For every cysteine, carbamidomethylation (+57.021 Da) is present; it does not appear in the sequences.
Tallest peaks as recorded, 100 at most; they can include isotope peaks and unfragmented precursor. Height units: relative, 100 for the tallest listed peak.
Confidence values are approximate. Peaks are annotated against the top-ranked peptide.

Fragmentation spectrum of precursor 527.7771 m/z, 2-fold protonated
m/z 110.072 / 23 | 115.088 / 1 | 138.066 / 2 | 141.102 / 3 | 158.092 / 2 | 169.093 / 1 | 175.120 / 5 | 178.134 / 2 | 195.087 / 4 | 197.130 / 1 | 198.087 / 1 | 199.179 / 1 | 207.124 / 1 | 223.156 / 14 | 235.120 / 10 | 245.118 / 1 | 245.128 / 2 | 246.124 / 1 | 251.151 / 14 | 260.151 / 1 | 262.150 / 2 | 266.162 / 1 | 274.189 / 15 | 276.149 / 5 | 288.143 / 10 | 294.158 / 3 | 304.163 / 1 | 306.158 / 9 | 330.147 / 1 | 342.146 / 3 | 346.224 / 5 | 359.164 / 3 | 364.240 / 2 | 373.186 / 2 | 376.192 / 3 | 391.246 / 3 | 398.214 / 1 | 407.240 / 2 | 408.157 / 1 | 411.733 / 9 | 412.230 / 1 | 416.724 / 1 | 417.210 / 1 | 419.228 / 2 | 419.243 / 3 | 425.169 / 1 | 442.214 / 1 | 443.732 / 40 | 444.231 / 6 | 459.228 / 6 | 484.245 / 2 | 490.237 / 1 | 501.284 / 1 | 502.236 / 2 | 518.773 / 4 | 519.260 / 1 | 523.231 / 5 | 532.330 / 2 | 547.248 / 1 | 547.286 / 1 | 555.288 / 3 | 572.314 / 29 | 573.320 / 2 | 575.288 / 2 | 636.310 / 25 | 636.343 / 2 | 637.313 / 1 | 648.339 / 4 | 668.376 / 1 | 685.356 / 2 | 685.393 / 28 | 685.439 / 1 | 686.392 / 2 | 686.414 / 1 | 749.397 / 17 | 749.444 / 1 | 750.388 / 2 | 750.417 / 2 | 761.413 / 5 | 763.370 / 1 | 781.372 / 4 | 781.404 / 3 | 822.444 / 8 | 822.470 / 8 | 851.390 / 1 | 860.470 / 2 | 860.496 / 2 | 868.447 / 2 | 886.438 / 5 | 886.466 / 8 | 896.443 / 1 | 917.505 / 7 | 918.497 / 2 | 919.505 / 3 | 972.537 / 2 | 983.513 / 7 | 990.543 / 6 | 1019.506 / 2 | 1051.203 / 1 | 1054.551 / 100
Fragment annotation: parent 1054.551; y7²⁺ 443.732; y5-CH4SO 572.314; y5 636.310; H immonium 110.072; y6 749.397; b3-H2O 288.143; b3 306.158; y7-CH4SO²⁺ 411.733; y7 886.466; y8 983.513; y7²⁺ 13C 444.231; y4 523.231; y1 175.120; parent-H2O²⁺ 518.773; a2 141.102; y3-NH3 359.164; y3 376.192; b4 419.243; a4 391.246; y2 262.150; y1-NH3 158.092; y7-H2O 868.447; y2-NH3 245.128; y5-CH4SO 13C 573.320; b5 532.330; parent-NH3²⁺ 519.260; y5 13C 637.313
Top candidate: APHLLM[Oxidation]NSR (confidence 99%)
Molecular formula: C44H75N15O13S | Precursor mass error: +0.7 ppm | Matched intensity: 58% | Cleavages seen: 8 of 8 | Order not shown by the fragments: none

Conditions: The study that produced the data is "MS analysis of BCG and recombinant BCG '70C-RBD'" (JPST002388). Experimental condition: organism: Mycobacterium bovis BCG; medium: Sauton medium; extract: SDS-PAGE gel band, in-gel trypsin digest. The protein sample was treated with trypsin for digestion. Measurements were performed with TripleTOF 5600 as the instrument.